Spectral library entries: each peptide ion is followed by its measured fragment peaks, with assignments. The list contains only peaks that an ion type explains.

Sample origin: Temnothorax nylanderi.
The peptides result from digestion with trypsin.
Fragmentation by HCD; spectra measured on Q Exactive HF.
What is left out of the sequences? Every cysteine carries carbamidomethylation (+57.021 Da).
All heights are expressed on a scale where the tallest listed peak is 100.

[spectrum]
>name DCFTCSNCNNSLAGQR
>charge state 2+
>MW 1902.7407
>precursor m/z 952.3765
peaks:
175.119; 27.0% "y1"
276.064; 99.4% "b2"
360.199; 83.8% "y3"
423.132; 29.1% "b3"
431.239; 100.0% "y4"
524.180; 23.7% "b4"
544.324; 26.4% "y5"
631.352; 35.6% "y6"
745.396; 39.9% "y7"
1019.472; 47.1% "y9"
1133.516; 49.0% "y10"
1220.555; 99.1% "y11"
1363.555; 33.9% "y12-NH3"
1380.574; 90.6% "y12"
1481.637; 66.2% "y13"
Estimated confidence: almost certain

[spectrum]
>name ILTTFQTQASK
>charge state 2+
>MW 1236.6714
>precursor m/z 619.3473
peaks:
129.102; 26.2% "y1-H2O"
130.087; 19.5% "y1-NH3"
147.113; 25.6% "y1"
199.181; 100.0% "a2"
227.175; 41.2% "b2"
305.181; 13.6% "y3"
534.292; 21.8% "y5"
662.349; 25.5% "y6"
809.424; 29.8% "y7"
910.464; 29.4% "y8"
1011.514; 67.1% "y9"
Estimated confidence: highly likely

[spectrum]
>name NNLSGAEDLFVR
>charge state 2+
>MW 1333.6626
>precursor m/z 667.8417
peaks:
175.120; 21.3% "y1"
201.099; 10.0% "a2"
212.066; 31.7% "b2-NH3"
229.094; 80.4% "b2"
325.150; 10.9% "b3-NH3"
342.178; 21.5% "b3"
534.342; 21.6% "y4"
649.366; 10.8% "y5"
778.408; 15.4% "y6"
906.471; 66.9% "y8"
993.500; 100.0% "y9"
1106.590; 29.0% "y10"
Estimated confidence: almost certain

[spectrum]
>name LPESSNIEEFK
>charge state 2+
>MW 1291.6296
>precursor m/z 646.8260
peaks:
147.113; 100.0% "y1"
183.149; 71.4% "a2"
211.144; 53.0% "b2"
294.182; 91.3% "y2"
314.136; 50.5% "int. PES"
405.214; 26.9% "y3-H2O"
423.224; 28.6% "y3"
552.266; 39.9% "y4"
590.284; 25.3% "y10++"
665.345; 33.5% "y5"
866.427; 22.6% "y7"
953.458; 82.6% "y8"
1082.507; 38.4% "y9"
Estimated confidence: almost certain